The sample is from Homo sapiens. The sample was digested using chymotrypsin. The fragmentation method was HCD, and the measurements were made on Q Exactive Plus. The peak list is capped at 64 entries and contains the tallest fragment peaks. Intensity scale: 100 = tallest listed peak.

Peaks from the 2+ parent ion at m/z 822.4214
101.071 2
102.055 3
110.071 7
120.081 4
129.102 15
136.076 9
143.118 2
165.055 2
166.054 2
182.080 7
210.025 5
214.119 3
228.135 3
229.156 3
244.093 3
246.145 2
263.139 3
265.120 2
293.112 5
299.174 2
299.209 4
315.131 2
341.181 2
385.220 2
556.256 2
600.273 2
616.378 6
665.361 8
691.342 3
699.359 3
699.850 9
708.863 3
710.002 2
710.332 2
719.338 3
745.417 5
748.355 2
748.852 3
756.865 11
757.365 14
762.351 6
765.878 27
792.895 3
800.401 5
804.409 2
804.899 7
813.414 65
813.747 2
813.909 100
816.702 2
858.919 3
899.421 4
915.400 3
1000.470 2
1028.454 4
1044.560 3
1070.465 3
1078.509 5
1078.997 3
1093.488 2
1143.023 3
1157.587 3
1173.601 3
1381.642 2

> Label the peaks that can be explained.
246.15 -> y2; 616.38 -> y5; 745.42 -> y6; 1044.56 -> y9; 1173.60 -> y10; 665.36 -> y11++; 315.13 -> b3; 600.27 -> b5; 899.42 -> b8; 1028.45 -> b9; 699.85 -> b12++; 756.87 -> b13++; 228.14 -> y2-H2O; 385.22 -> y3-NH3; 556.26 -> b10-H2O++; 691.34 -> b12-NH3++; 748.36 -> b13-NH3++; 101.07 -> a1; 1000.47 -> a9; 813.41 -> precursor-H2O++; 813.91 -> precursor-NH3++; 102.06 -> imm(E); 748.85 -> b13-NH3++ isotope; 757.37 -> b13++ isotope

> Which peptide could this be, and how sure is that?
QGEREGLEETLRNL
ID confidence: 99%

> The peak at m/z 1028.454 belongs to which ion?
m/z 1028.454 = b9; the first 9 residues (QGEREGLEE), charge 1+.